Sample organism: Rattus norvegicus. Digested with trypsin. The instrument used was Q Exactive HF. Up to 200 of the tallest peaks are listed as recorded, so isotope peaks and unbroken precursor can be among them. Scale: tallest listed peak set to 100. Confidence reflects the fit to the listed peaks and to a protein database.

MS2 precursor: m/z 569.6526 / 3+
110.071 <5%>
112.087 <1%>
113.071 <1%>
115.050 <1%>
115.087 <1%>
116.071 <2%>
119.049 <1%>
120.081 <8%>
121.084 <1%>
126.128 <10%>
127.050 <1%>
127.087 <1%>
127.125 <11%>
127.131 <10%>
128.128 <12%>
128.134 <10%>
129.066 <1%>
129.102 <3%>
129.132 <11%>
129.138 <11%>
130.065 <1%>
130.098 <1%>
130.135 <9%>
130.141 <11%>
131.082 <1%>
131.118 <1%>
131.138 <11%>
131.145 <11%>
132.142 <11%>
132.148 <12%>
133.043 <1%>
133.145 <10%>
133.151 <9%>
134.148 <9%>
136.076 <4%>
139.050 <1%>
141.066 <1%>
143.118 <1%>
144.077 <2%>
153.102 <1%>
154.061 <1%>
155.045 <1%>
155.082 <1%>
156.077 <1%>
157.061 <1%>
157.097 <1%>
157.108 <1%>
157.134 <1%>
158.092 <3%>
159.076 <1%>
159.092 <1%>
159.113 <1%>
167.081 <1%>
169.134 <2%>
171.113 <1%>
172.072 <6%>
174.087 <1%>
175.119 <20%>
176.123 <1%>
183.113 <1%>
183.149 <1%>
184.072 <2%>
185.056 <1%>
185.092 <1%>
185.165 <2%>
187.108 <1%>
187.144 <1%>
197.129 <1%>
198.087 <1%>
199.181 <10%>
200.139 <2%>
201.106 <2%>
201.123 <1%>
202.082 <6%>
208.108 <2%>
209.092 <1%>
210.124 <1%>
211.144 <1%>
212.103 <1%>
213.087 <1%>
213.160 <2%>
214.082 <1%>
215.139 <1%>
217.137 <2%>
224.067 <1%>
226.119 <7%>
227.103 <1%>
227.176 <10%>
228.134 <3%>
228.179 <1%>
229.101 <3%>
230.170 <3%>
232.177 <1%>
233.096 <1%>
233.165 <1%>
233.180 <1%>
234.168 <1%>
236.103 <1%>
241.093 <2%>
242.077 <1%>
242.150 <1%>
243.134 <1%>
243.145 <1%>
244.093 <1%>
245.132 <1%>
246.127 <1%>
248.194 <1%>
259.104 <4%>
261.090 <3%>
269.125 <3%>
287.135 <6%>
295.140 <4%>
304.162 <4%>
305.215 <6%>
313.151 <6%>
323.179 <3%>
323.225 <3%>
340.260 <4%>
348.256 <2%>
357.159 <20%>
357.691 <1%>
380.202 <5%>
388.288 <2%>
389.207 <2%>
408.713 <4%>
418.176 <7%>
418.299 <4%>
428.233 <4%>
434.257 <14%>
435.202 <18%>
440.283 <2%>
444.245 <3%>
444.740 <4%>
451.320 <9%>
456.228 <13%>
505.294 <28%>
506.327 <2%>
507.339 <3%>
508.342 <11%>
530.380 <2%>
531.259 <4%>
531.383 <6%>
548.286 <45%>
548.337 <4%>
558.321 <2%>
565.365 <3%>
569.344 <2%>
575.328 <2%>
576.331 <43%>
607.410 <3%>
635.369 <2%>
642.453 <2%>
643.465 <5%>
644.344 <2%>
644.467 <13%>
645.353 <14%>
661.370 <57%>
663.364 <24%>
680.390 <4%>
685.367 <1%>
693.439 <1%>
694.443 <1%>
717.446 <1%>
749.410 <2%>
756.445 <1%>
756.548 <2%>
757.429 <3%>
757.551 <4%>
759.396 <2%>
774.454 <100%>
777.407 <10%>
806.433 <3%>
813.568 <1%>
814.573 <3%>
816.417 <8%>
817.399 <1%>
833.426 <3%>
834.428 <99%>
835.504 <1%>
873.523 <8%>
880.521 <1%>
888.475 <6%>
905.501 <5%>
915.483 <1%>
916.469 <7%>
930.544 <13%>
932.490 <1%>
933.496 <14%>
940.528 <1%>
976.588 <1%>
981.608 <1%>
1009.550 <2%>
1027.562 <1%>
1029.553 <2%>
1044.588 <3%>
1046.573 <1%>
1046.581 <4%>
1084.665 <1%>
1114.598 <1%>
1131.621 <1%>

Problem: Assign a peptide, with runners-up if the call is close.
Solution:
- [TMTpro]-EAASNGVLLLMER | very strong

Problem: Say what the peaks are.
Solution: y1 = 175.119, y2 = 304.162, y3 = 435.202, y4 = 548.286, y5 = 661.370, y6 = 774.454, y7 = 873.523, y8 = 930.544, y9 = 1044.588, y10 = 1131.621, b1 = 434.257, b2 = 505.294, b3 = 576.331, b4 = 663.364, b5 = 777.407, b6 = 834.428, b7 = 933.496, b8 = 1046.581, y1-H2O = 157.108, y1-NH3 = 158.092, y2-NH3 = 287.135, y3-NH3 = 418.176, y4-NH3 = 531.259, y5-NH3 = 644.344, y6-H2O = 756.445, y6-NH3 = 757.429, y9-NH3 = 1027.562, y10-NH3 = 1114.598, b3-H2O = 558.321, b4-H2O = 645.353, b5-H2O = 759.396, b6-H2O = 816.417, b6-NH3 = 817.399, b7-H2O = 915.483, b7-NH3 = 916.469, b8-NH3 = 1029.553, a3 = 548.337, a4 = 635.369, a5 = 749.410, a6 = 806.433, a7 = 905.501, GV-CO internal = 129.102, AS-CO internal = 131.082, AS-H2O internal = 141.066, NG-CO internal = 144.077, GV internal = 157.097, AS internal = 159.076, NG internal = 172.072, SN-CO internal = 174.087, SN-H2O internal = 184.072, VL-CO internal = 185.165, LL-CO internal = 199.181, SN internal = 202.082, VL internal = 213.160, LM-CO internal = 217.137, LL internal = 227.176, ME-CO internal = 233.096, SNG-H2O internal = 241.093, LM internal = 245.132, SNG internal = 259.104, ME internal = 261.090, LLL internal = 340.260, imm R-NH3 = 112.087, whole tag = 305.215, reporter = 126.128, reporter = 127.125, reporter = 127.131, reporter = 128.128, reporter = 128.134, reporter = 129.132, reporter = 129.138, reporter = 130.135, reporter = 130.141, reporter = 131.138, reporter = 131.145, reporter = 132.142, reporter = 132.148, reporter = 133.145, reporter = 133.151, reporter = 134.148, y1 M+1 = 176.123, LL internal M+1 = 228.179

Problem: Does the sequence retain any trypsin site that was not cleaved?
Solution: No, none.

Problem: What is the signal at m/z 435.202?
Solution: m/z 435.202 is due to y3, that is, the last 3 residues (MER), charge 1+.

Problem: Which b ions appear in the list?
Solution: b1, b2, b3, b4, b5, b6, b7 and b8.

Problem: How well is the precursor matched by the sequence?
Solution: The calculated m/z equals 569.6525; accordingly, the error equals +0.1 ppm.